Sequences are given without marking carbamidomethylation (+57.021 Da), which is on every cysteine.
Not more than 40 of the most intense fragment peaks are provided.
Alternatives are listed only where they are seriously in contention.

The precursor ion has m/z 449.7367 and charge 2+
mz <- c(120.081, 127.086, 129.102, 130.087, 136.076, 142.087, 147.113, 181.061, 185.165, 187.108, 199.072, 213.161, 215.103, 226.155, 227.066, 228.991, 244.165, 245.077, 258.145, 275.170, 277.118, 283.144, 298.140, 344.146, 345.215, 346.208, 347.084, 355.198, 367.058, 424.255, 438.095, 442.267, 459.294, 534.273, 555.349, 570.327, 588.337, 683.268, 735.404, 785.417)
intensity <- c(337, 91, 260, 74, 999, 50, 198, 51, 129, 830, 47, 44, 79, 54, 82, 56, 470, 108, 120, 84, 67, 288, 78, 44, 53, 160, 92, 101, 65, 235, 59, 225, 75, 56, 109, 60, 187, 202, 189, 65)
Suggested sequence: YFEIAQK
Estimated probability: 99%
Modified residues: none | Molecular formula: C43H63N9O12 | Calculated mass: 897.4596 Da | Explained intensity: 51% | Bond coverage: 6 of 6 | Residues whose order the peaks leave open: none
Annotation: 147.11 y1+, 275.17 y2+, 346.21 y3+, 459.29 y4+, 588.34 y5+, 735.40 y6+, 129.10 y1-H2O+, 130.09 y1-NH3+, 258.15 y2-NH3+, 442.27 y4-NH3+, 570.33 y5-H2O+, 283.14 a2+, 277.12 int FE, 120.08 F immonium, 136.08 Y immonium

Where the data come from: Conditions of this sample: organism: Metallosphaera javensis and Candidatus Micrarchaeota ARM-1; material: whole cells; treatment: co-culture with symbiont ARM-1. Proteolysis was carried out with trypsin. MS instrument: Orbitrap Exploris 480 | fragmentation: HCD.